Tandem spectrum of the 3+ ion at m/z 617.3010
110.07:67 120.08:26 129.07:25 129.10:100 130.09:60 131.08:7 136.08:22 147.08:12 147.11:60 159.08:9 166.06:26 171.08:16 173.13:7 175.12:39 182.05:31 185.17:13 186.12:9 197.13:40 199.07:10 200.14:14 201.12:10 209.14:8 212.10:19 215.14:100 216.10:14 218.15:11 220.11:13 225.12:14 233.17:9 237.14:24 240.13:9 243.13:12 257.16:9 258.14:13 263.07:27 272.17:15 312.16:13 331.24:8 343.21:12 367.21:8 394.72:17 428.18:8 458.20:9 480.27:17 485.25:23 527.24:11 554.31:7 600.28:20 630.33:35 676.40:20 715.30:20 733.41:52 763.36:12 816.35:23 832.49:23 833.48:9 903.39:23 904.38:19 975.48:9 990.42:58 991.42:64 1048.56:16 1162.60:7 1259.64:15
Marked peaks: 175.12 [y1], 272.17 [y2], 343.21 [y3], 480.27 [y4], 676.40 [y6], 733.41 [y7], 367.21 [y7++], 832.49 [y8], 1048.56 [y10], 1162.60 [y11], 1259.64 [y12], 630.33 [y12++], 263.07 [b2], 199.07 [b2-CH4SO], 428.18 [internal PNSE], 110.07 [H immonium]
Peptide call: DM(+15.99)TNLPNSEVGPVHAPR
Chance of being right: 99%
Other contenders: none found
Chemical formula: C77H124N24O27S; Monoisotopic mass: 1848.8788 Da; Intensity explained: 25%; Neutral mass: 1848.881 Da

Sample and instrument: The biological material was derived from Triticum aestivum. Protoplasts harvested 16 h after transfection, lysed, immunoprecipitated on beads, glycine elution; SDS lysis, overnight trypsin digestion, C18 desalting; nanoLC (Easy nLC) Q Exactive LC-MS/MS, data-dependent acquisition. Sample conditions: material: protoplasts; genotype: transient expression of TaSGT1-GFP; treatment: bait TaSGT1-GFP; time: 16 h after transfection; extract: immunoprecipitation eluate. Digestion enzyme: trypsin. Note that fragmentation was by HCD.